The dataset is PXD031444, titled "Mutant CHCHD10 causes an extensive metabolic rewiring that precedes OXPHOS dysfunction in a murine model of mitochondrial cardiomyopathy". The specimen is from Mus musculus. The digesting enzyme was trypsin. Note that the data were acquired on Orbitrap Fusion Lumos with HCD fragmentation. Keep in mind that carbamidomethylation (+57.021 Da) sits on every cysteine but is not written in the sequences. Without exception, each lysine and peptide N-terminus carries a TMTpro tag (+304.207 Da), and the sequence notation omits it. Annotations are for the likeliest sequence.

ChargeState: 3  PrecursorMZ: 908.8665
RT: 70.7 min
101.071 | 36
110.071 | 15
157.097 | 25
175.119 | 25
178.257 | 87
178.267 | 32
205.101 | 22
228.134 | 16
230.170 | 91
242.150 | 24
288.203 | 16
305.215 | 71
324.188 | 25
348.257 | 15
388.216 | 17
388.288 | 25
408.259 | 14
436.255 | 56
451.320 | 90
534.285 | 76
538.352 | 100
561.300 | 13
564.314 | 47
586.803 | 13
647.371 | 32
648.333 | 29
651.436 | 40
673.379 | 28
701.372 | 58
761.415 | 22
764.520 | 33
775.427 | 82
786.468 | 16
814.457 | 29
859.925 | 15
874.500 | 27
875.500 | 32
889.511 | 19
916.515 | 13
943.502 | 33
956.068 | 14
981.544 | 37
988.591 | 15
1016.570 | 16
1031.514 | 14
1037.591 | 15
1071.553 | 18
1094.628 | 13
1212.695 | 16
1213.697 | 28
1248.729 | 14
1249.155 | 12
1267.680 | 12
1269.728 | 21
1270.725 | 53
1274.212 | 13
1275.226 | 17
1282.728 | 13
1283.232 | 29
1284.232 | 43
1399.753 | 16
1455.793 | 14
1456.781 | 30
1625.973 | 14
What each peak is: 451.320: y1 +K, 538.352: y2 +S, 651.436: y3 +I, 764.520: y4 +L, 956.068: y11++, 436.255: b1 +M, 564.314: b2 +Q, 701.372: b3 +H, 814.457: b4 +L, 943.502: b5 +E, 1071.553: b6 +Q, 586.803: b7++ +T, 916.515: b10++ +LNK, 1037.591: b12++ +EL, 1267.680: b8-H2O, 408.259: a1, 673.379: a3, 101.071: immonium Q, 110.071: immonium H, 305.215: tag ion
Leading candidate: MQHLEQTLNKELISK
Chance of being right: 99%
Modified residues: only the fixed ones; Molecular formula: C102[13C]21H209N25[15N]6O34S; Calculated monoisotopic mass: 2723.5826 Da; Intensity explained: 38%; Bonds covered: 12 of 14; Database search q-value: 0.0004; Neutral mass: 2723.578 Da